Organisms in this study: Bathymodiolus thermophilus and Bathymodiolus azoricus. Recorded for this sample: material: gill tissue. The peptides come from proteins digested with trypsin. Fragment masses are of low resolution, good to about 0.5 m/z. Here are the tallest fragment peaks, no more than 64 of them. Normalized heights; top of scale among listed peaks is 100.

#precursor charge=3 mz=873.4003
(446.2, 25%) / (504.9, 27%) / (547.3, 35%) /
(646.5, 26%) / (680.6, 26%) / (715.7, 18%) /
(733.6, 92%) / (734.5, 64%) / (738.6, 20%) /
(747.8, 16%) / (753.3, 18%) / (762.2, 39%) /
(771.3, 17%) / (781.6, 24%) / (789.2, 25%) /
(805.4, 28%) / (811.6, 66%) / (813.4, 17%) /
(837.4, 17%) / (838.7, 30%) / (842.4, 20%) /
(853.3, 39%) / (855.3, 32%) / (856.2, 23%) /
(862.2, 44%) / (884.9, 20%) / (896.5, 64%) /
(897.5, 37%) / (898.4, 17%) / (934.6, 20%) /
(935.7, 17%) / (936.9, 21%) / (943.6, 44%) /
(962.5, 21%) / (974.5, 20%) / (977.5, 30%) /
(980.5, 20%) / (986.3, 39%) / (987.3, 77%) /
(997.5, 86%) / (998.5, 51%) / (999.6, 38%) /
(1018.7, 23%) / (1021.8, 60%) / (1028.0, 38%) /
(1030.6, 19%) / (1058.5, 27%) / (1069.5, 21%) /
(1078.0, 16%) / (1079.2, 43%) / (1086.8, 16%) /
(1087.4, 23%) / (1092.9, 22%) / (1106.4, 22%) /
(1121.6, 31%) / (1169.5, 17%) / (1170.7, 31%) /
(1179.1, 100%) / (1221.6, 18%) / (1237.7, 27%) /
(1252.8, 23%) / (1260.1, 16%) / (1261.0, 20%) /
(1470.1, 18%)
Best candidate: VYDAQATDGGDKDEGVTYSVTGGANK
Chance of being right: 0.99
Monoisotopic mass: 2617.1780 Da | Share of listed intensity explained: 46% | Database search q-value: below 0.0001 | Observed mass: 2617.179 Da
Peaks accounted for: b14^2 or y8 = 733.6, y10 = 997.5, b19^2 = 987.3, b16^2 = 811.6, y9 = 896.5, y21^2 = 1021.8, y10 13C = 998.5, b17^2 = 862.2, b18^2 = 943.6, y20^2 = 986.3, b15^2 = 762.2, y9 13C = 897.5, y6 = 547.3, b24-H2O^2 = 1170.7, y7 = 646.5, y5 = 446.2, b21^2 = 1087.4, y10-NH3 = 980.5, b18-H2O^2 = 934.6, b12 = 1221.6, y23^3 = 747.8, b21-H2O^2 = 1078.0, y25^2 = 1260.1